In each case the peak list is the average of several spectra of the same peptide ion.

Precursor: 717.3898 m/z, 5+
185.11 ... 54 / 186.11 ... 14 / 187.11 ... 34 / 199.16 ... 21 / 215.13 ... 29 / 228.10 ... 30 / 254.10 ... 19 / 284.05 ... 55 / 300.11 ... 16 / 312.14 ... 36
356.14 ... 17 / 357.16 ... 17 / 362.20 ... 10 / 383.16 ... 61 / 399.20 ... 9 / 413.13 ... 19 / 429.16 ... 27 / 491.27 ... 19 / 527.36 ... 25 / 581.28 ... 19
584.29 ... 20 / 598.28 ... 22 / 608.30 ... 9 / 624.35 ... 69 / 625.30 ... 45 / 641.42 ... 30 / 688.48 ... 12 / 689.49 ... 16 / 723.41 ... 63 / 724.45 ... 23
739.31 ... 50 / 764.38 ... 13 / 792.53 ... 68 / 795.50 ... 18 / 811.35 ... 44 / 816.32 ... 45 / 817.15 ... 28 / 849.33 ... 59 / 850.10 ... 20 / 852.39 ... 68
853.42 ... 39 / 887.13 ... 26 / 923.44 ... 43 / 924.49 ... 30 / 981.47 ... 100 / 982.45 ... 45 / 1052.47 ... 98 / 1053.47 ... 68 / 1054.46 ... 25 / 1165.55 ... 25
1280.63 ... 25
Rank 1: LTGLAPADAILVASSILHM[Oxidation]LN[Deamidated]LAN[Deamidated]LAEEVQIAHR, probability 55%; else LTGLAPADAILVASSILHM[Oxidation]LN[Deamidated]LANLAEEVQ[Deamidated]IAHR, probability 20%; else LTGLAPADAILVASSILHM[Oxidation]LNLAN[Deamidated]LAEEVQ[Deamidated]IAHR, probability 15%
The peaks do not settle the modification site.
Source protein: Phosphoenolpyruvate carboxylase 1 (PEP1, P04711); Location: 87-120
Interpreted peaks (best match): y2 = 312.14, y3 = 383.16, y6 = 723.41, y6^2 = 362.20, y7 = 852.39, y8 = 981.47, y8^2 = 491.27, y9 = 1052.47, y10 = 1165.55, y11 = 1280.63, y20^3 = 764.38, b2 = 215.13, b8 = 739.31, b10 = 923.44, b3-18 = 254.10, a2 = 187.11, y5 or b7 = 624.35, y6 iso1 = 724.45, y7 iso1 = 853.42, b10 iso1 = 924.49, y8 iso1 = 982.45, y9 iso1 = 1053.47

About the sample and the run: Source organism: Zea mays. Peptide fragmentation: HCD. Low-resolution MS/MS; allow 0.5 m/z on fragment masses.